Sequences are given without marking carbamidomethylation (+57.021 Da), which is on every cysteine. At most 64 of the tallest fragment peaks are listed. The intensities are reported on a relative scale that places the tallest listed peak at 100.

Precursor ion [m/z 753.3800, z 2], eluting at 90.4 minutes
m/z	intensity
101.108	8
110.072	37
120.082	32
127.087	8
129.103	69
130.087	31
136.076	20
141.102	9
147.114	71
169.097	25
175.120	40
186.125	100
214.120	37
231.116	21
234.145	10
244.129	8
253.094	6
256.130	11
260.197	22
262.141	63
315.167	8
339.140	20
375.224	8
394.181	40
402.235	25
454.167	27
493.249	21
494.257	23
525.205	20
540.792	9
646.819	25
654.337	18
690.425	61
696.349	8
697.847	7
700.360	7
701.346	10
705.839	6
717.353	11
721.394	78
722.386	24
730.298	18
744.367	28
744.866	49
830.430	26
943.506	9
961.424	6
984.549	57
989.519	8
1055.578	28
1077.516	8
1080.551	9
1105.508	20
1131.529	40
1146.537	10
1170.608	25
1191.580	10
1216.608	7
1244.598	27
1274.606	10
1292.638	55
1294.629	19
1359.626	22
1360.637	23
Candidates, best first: {"NVTDSLRESEIDK": "80%"}
Neutral mass: 1504.745 Da
Explained peaks:
101.108	8	imm. K
110.072	37	n/a
120.082	32	n/a
127.087	8	n/a
129.103	69	y1-H2O+
130.087	31	y1-NH3+
136.076	20	n/a
141.102	9	n/a
147.114	71	y1+
169.097	25	n/a
175.120	40	n/a
186.125	100	a2+
214.120	37	b2+
231.116	21	n/a
234.145	10	n/a
244.129	8	y2-H2O+
253.094	6	n/a
256.130	11	n/a
260.197	22	n/a
262.141	63	y2+
315.167	8	b3+
339.140	20	n/a
375.224	8	y3+
394.181	40	n/a
402.235	25	n/a
454.167	27	n/a
493.249	21	n/a
494.257	23	n/a
525.205	20	n/a
540.792	9	n/a
646.819	25	y11++
654.337	18	n/a
690.425	61	n/a
696.349	8	y12++
697.847	7	n/a
700.360	7	n/a
701.346	10	n/a
705.839	6	n/a
717.353	11	n/a
721.394	78	n/a
722.386	24	n/a
730.298	18	n/a
744.367	28	prec-H2O++
744.866	49	prec-NH3++
830.430	26	n/a
943.506	9	n/a
961.424	6	n/a
984.549	57	n/a
989.519	8	y8+
1055.578	28	n/a
1077.516	8	n/a
1080.551	9	n/a
1105.508	20	n/a
1131.529	40	b10+
1146.537	10	n/a
1170.608	25	n/a
1191.580	10	y10+
1216.608	7	n/a
1244.598	27	b11+
1274.606	10	y11-H2O+
1292.638	55	y11+
1294.629	19	n/a
1359.626	22	b12+
1360.637	23	b12+ isotope

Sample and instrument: Sampled organism(s): Homo sapiens. Sample conditions: material: cells; extract: HLA class I bound peptides (immunoprecipitation); fraction: SCX fraction 2. Ion dissociation was performed by HCD.